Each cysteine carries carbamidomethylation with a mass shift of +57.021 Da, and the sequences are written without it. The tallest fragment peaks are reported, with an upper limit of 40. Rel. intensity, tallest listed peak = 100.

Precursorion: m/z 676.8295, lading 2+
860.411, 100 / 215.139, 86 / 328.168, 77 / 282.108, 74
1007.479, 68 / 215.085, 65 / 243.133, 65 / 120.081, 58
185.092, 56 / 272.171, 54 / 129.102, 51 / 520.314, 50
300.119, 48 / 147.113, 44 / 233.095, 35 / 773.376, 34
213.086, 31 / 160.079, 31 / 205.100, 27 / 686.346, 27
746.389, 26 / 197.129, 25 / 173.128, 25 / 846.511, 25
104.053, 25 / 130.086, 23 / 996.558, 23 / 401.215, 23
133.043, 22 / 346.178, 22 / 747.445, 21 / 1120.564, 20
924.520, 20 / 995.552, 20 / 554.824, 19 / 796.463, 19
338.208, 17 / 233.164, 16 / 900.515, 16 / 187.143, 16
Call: MTLFSSGLDEPR [99%]
Chemical formula: C58H93N15O20S
Monoisotopic mass: 1351.6442 Da
Source protein: EGF-like domain-containing protein (NEMVEDRAFT_v1g60176, A7RXU8)
Position in protein: 514-525
Taxon: Nematostella vectensis
Neutral mass: 1351.644 Da
Order not fixed by the main ion series: M1-T2, G7-D9, P11-R12
Assignments: 104.05: imm M, 120.08: imm F, 187.14: int(TL-CO), 197.13: int(TL-H2O), 205.10: a2+, 215.09: b2-H2O+, 215.14: int(TL), 233.10: b2+, 272.17: y2+, 328.17: b3-H2O+, 346.18: b3+, 401.22: y3+, 686.35: y6+, 773.38: y7+, 860.41: y8+, 1007.48: y9+, 1120.56: y10+

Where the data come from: In terms of species, the sample is from Nematostella vectensis. Enzymatic digestion was performed using trypsin. MS2 spectra: HCD, acquired on Q Exactive.